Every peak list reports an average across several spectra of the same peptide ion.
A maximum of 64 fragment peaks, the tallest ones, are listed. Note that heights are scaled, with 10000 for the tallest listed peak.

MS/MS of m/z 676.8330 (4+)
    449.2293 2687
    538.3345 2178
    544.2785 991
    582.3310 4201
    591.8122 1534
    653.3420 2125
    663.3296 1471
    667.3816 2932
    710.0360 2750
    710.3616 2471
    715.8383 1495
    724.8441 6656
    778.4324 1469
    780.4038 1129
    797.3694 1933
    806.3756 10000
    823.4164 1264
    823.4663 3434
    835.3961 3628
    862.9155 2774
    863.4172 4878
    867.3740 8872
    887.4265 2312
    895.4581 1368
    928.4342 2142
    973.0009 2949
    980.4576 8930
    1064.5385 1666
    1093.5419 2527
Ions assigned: y4 (449.2293), y6 (663.3296), y13²⁺ (724.8441), y14²⁺ (806.3756), y15²⁺ (862.9155), y22³⁺ (835.3961), b8 (867.3740), b9 (980.4576), b10 (1093.5419), y13-H2O²⁺ (715.8383), y14-H2O²⁺ (797.3694), y15²⁺ 13C (863.4172)
First choice: SLDIHGDEILYVGDHIYTDVSQSK [0.90]
Elemental formula: C119H182N30O42
Bonds covered: 7 of 23

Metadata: The sample was prepared from Zea mays. Peptides were fragmented with CID.